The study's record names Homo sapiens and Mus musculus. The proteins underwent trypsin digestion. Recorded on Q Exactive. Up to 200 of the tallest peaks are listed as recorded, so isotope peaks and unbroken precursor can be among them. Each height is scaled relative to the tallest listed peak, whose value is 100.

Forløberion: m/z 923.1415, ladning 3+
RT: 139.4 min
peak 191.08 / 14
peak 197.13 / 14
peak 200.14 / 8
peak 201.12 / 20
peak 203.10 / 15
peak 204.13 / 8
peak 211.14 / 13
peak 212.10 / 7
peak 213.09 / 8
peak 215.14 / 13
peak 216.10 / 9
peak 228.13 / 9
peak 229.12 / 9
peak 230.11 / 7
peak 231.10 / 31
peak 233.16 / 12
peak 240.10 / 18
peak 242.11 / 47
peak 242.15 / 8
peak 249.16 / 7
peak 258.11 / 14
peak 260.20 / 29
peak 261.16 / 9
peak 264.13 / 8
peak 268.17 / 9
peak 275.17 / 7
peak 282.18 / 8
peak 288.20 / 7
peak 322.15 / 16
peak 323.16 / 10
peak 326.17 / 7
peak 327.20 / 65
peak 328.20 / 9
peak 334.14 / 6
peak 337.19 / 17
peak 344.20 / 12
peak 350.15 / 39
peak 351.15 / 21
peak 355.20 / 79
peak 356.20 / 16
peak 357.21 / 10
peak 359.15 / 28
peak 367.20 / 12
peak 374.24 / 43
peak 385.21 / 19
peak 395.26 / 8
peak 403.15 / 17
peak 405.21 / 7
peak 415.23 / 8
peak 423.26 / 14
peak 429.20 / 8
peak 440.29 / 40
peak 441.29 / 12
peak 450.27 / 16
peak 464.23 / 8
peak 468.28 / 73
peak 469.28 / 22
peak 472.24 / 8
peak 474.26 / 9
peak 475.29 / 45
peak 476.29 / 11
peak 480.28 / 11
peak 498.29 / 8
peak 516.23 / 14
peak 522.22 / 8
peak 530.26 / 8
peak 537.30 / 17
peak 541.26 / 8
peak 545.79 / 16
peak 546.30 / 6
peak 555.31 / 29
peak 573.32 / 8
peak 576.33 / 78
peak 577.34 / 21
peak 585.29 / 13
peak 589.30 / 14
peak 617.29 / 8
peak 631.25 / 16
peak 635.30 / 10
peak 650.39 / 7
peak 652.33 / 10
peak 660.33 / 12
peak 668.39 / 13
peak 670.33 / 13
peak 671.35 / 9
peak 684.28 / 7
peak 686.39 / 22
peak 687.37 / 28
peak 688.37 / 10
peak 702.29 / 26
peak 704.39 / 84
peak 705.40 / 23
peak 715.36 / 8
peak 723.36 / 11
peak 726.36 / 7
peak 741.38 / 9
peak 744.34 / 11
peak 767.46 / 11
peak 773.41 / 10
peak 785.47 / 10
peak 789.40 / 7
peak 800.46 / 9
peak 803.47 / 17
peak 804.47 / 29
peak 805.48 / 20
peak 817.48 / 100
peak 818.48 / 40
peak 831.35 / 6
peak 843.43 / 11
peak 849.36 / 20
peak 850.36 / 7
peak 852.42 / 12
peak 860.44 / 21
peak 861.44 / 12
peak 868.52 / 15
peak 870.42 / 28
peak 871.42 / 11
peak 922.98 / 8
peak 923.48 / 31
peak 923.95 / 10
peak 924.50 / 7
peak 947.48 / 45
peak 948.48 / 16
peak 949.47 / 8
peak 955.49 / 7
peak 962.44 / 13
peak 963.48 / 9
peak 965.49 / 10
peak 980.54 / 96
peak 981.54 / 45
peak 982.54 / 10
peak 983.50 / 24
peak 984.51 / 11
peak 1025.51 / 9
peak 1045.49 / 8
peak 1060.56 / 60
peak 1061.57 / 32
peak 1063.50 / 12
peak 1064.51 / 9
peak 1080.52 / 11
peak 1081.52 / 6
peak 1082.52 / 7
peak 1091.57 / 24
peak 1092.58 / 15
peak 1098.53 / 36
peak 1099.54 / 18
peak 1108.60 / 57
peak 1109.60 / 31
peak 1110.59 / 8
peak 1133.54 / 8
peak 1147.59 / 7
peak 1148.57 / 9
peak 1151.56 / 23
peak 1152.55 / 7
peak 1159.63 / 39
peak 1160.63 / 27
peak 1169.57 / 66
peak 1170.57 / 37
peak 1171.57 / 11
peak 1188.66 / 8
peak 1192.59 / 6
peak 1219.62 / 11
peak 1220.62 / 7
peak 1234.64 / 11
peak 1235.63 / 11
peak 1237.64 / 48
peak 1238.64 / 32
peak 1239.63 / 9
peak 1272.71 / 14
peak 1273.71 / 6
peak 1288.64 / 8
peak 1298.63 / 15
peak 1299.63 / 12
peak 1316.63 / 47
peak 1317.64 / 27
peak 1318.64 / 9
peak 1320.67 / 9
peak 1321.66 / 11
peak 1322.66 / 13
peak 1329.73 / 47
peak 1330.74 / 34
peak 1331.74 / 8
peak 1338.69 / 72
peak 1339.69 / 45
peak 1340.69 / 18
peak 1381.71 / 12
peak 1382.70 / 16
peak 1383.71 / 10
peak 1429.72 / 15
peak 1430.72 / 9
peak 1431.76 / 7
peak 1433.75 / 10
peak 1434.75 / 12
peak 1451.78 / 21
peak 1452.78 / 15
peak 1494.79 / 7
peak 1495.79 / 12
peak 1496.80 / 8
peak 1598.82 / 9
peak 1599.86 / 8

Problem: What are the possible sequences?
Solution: {"SGPLISDAELDAFLTEQYLQTTNIK": "99%"}

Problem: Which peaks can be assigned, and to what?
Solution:
int. LT-H2O: 197.13
int. NI-CO: 200.14
int. IS: 201.12
int. TT: 203.10
int. PL: 211.14
int. QT-H2O: 212.10
int. TE-H2O: 213.09
int. LT: 215.14
int. TN: 216.10
int. NI: 228.13
int. LD: 229.12
int. QT: 230.11
int. TE: 231.10
int. FL-CO: 233.16
int. EQ-H2O: 240.10
b3: 242.11
int. LQ: 242.15
int. EQ: 258.11
y2: 260.20
int. FL: 261.16
int. GPL: 268.17
a4: 327.20
a4 isotope: 328.20
int. DAF: 334.14
b4-H2O: 337.19
b4: 355.20
b4 isotope: 356.20
y3-NH3: 357.21
int. TEQ: 359.15
y3: 374.24
int. QYL: 405.21
int. DAEL: 429.20
a5: 440.29
a5 isotope: 441.29
b5-H2O: 450.27
b5: 468.28
b5 isotope: 469.28
int. LTEQ: 472.24
y4: 475.29
y4 isotope: 476.29
int. TEQY: 522.22
b6-H2O: 537.30
y9-H2O²⁺: 545.79
y9-H2O²⁺ isotope: 546.30
b6: 555.31
y5: 576.33
y5 isotope: 577.34
b7-H2O: 652.33
b7: 670.33
y6-NH3: 687.37
y6-NH3 isotope: 688.37
y6: 704.39
y6 isotope: 705.40
b8-H2O: 723.36
b8: 741.38
y7-NH3: 800.46
y7: 817.48
y7 isotope: 818.48
b9-H2O: 852.42
b9: 870.42
b9 isotope: 871.42
b10-H2O: 965.49
y8: 980.54
y8 isotope: 981.54
y8 2nd isotope: 982.54
b10: 983.50
b10 isotope: 984.51
b11-H2O: 1080.52
b11-H2O isotope: 1081.52
b11-H2O 2nd isotope: 1082.52
y9-NH3: 1091.57
y9-NH3 isotope: 1092.58
b11: 1098.53
b11 isotope: 1099.54
y9: 1108.60
y9 isotope: 1109.60
b12-H2O: 1151.56
b12: 1169.57
b12 isotope: 1170.57
b12 2nd isotope: 1171.57
y10-H2O: 1219.62
y10-H2O isotope: 1220.62
y10: 1237.64
y10 isotope: 1238.64
a13: 1288.64
b13-H2O: 1298.63
b13-H2O isotope: 1299.63
b13: 1316.63
b13 isotope: 1317.64
b13 2nd isotope: 1318.64
y11-H2O: 1320.67
y11-NH3: 1321.66
y11-NH3 isotope: 1322.66
y11: 1338.69
y11 isotope: 1339.69
y11 2nd isotope: 1340.69
b14: 1429.72
b14 isotope: 1430.72
y12-NH3: 1434.75
y12: 1451.78
y12 isotope: 1452.78

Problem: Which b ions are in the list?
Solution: b3, b4, b5, b6, b7, b8, b9, b10, b11, b12, b13 and b14.

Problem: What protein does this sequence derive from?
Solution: Zinc finger FYVE domain-containing protein 16 (ZFYVE16, Q7Z3T8, Homo sapiens), residues 524 to 548.

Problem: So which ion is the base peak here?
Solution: The peak at m/z 817.48 is the ion y7, which here means the last 7 residues (LQTTNIK), charge 1+.